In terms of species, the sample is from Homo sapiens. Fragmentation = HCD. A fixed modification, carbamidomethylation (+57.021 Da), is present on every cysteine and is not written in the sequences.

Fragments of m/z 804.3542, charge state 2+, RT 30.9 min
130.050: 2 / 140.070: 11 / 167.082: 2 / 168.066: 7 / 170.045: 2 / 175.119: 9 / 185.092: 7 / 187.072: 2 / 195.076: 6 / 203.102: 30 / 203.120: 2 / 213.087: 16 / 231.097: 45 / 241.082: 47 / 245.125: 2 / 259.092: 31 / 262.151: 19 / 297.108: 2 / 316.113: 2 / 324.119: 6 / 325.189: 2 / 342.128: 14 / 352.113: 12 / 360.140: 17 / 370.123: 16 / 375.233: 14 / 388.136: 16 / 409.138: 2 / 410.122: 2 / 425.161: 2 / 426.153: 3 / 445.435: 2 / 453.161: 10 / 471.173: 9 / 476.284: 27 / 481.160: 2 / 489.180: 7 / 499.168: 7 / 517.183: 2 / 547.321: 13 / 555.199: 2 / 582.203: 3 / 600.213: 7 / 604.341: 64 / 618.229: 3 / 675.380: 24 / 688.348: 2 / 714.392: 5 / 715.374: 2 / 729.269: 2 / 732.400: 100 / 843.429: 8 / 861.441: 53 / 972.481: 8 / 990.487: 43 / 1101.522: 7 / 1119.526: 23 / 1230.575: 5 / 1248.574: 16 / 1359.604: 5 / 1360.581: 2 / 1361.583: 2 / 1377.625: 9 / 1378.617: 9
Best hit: TEEEEEEGAGATLSR [0.99]
Mods: none | Calculated mass: 1606.6958 Da | Explained intensity: 88% | Backbone bonds with an ion: 13 of 14 | Protein's organism: Homo sapiens
Annotated peaks:
130.050: 2 ? / 140.070: 11 ? / 167.082: 2 ? / 168.066: 7 ? / 170.045: 2 ? / 175.119: 9 y(1) / 185.092: 7 ? / 187.072: 2 int EG / 195.076: 6 ? / 203.102: 30 a(2) / 203.120: 2 ? / 213.087: 16 b(2)-H2O / 231.097: 45 b(2) / 241.082: 47 int EE-H2O / 245.125: 2 y(2)-NH3 / 259.092: 31 int EE / 262.151: 19 y(2) / 297.108: 2 ? / 316.113: 2 int EEG / 324.119: 6 ? / 325.189: 2 ? / 342.128: 14 b(3)-H2O / 352.113: 12 ? / 360.140: 17 b(3) / 370.123: 16 int EEE-H2O / 375.233: 14 y(3) / 388.136: 16 int EEE / 409.138: 2 ? / 410.122: 2 ? / 425.161: 2 ? / 426.153: 3 ? / 445.435: 2 ? / 453.161: 10 ? / 471.173: 9 b(4)-H2O / 476.284: 27 y(4) / 481.160: 2 ? / 489.180: 7 b(4) / 499.168: 7 ? / 517.183: 2 ? / 547.321: 13 y(5) / 555.199: 2 ? / 582.203: 3 ? / 600.213: 7 b(5)-H2O / 604.341: 64 y(6) / 618.229: 3 b(5) / 675.380: 24 y(7) / 688.348: 2 ? / 714.392: 5 y(8)-H2O / 715.374: 2 y(8)-NH3 / 729.269: 2 ? / 732.400: 100 y(8) / 843.429: 8 y(9)-H2O / 861.441: 53 y(9) / 972.481: 8 y(10)-H2O / 990.487: 43 y(10) / 1101.522: 7 y(11)-H2O / 1119.526: 23 y(11) / 1230.575: 5 y(12)-H2O / 1248.574: 16 y(12) / 1359.604: 5 y(13)-H2O / 1360.581: 2 y(13)-NH3 / 1361.583: 2 y(13)-NH3 iso1 / 1377.625: 9 y(13) / 1378.617: 9 y(13) iso1